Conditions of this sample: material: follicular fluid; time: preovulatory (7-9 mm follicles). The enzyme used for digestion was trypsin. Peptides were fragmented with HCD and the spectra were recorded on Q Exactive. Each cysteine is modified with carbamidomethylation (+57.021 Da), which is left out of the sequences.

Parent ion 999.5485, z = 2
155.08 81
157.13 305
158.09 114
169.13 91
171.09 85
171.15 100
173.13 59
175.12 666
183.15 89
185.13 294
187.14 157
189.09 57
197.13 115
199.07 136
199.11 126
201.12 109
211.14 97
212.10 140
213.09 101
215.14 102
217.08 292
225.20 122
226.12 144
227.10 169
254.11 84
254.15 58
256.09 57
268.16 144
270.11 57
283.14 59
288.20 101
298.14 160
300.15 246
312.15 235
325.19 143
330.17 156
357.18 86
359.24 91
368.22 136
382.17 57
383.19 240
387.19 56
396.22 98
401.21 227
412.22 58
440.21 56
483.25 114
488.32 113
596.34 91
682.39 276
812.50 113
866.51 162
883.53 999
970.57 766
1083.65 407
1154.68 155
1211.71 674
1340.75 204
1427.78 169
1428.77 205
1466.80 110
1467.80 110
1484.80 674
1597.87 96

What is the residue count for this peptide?
Its length is 21 residues.

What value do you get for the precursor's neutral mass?
1997.082 Da, where the mass equals 2 times (m/z − 1.00728).

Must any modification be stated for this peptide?
None.

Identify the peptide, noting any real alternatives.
{"ALDTLGSEGALSPGGLASLLR": "near certain, 99%"}

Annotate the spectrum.
y9 = 883.53 | y10 = 970.57 | y16 = 1484.80 | y13 = 1211.71 | y1 = 175.12 | y11 = 1083.65 | a2 = 157.13 | b2 = 185.13 | int DT = 217.08 | b3 = 300.15 | b4-H2O = 383.19 | int LDT-H2O = 312.15 | b4 = 401.21 | y15 M+1 = 1428.77 | y14 = 1340.75 | y15 = 1427.78 | y9-NH3 = 866.51 | int TL-CO = 187.14 | int LDT = 330.17 | y12 = 1154.68 | int PGGL = 325.19 | int PGG = 212.10 | int DT-H2O = 199.07 | int TL-H2O = 197.13 | y1-NH3 = 158.09 | int PGGLAS = 483.25 | y4 = 488.32 | y16-H2O = 1466.80 | y16-H2O M+1 = 1467.80 | int LS = 201.12 | int TL = 215.14 | y2 = 288.20 | int PGGLA = 396.22 | y17 = 1597.87 | int PG = 155.08 | int LS-CO = 173.13 | int DT-CO = 189.09 | int DTLG = 387.19

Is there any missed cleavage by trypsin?
No missed sites.

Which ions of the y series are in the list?
y1, y2, y4, y9, y10, y11, y12, y13, y14, y15, y16 and y17.

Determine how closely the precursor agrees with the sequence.
From the calculated m/z, 999.5469, an error of +1.6 ppm follows.

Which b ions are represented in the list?
b2, b3 and b4.